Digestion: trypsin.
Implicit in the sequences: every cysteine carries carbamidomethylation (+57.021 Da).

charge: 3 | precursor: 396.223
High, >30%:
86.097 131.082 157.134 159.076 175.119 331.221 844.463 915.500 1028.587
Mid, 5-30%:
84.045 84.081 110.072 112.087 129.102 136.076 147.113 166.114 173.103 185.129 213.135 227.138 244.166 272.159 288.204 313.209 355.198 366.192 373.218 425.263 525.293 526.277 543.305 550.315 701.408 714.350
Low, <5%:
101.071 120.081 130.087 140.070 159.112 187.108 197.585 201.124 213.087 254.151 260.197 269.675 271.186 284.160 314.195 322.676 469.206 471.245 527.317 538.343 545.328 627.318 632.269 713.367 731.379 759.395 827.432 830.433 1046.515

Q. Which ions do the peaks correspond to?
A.
- imm(L/I), 86.097
- imm(R-NH3), 112.087
- a2, 131.082
- internal AL-CO, 157.134
- b2, 159.076
- y2^2, 166.114
- y1, 175.119
- internal AL, 185.129
- internal LS, 201.124
- internal PD, 213.087
- a3, 244.166
- b3-H2O, 254.151
- b3, 272.159
- y2-H2O, 313.209
- y2-NH3, 314.195
- y5^2, 322.676
- y2, 331.221
- y6^2, 366.192
- y4-H2O, 525.293
- y4-NH3, 526.277
- y10^2, 550.315
- y5-NH3, 627.318
- y6-H2O, 713.367
- y6-NH3, 714.350
- y6, 731.379
- y7-NH3, 827.432
- y7, 844.463
- y8, 915.500
- y9, 1028.587

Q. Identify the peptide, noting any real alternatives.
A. SALALSTPDRR, probability 0.99